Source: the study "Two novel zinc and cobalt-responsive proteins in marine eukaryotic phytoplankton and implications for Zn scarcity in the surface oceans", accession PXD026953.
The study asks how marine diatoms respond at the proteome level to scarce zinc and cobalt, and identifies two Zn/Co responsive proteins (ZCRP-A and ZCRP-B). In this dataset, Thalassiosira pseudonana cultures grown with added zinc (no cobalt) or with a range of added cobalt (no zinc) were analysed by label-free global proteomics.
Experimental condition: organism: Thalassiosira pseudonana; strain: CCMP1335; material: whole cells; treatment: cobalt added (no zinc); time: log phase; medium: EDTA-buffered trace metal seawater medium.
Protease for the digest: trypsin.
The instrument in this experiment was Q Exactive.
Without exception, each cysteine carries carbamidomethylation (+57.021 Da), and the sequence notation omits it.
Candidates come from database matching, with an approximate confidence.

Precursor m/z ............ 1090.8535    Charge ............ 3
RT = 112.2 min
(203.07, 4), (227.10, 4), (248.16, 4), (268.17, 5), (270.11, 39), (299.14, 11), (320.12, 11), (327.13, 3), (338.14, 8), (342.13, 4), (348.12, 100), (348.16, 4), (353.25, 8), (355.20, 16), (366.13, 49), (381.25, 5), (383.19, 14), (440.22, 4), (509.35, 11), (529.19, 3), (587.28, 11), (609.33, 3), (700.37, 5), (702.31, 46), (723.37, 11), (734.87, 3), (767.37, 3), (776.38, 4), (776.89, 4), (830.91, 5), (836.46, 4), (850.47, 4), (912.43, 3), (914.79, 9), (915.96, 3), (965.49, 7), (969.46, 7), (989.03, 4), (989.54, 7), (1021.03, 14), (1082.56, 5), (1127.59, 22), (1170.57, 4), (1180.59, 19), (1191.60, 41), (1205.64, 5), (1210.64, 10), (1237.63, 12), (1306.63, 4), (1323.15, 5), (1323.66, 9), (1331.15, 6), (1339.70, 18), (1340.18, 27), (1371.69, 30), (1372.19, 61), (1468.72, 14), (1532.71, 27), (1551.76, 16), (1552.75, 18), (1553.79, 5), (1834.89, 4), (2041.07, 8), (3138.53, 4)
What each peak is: b2 (203.07) | int(PE) (227.10) | y2 (248.16) | int(PLG) (268.17) | int(PGD) (270.11) | int(GFD) (320.12) | a3 (338.14) | int(PED) (342.13) | b3-H2O (348.12) | int(KPE) (355.20) | b3 (366.13) | int(PLGL) (381.25) | int(PGDI) (383.19) | int(PGDIG) (440.22) | int(PLGLK) (509.35) | b4 (529.19) | y10-H2O++ (587.28) | y5 (609.33) | y6 (723.37) | y14++ (830.91) | y7 (836.46) | y16++ (915.96) | y8 (965.49) | y18++ (1021.03) | y10-CH4SO (1127.59) | y21++ (1180.59) | y10 (1191.60) | y11 (1306.63) | y24++ (1323.15) | y24++ 13C (1323.66) | y25++ (1371.69) | y25++ 13C (1372.19) | y13-CH4SO (1468.72) | y13 (1532.71) | y18 (2041.07) | y28-NH3 (3138.53)
Candidate peptides:
1. DSYYPGDIGFDPLGLKPEDPEELNTM(+15.99)ITK [99%]
Modified residues: oxidation on M26
Elemental formula: C146H220N32O51S
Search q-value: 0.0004
Observed mass: 3269.539 Da
Stretches of unproven order: D1-S2, G6-I8, G9-D11, P12-L13, G14-L15, P17-E18, P20-E21, T25-I27, T28-K29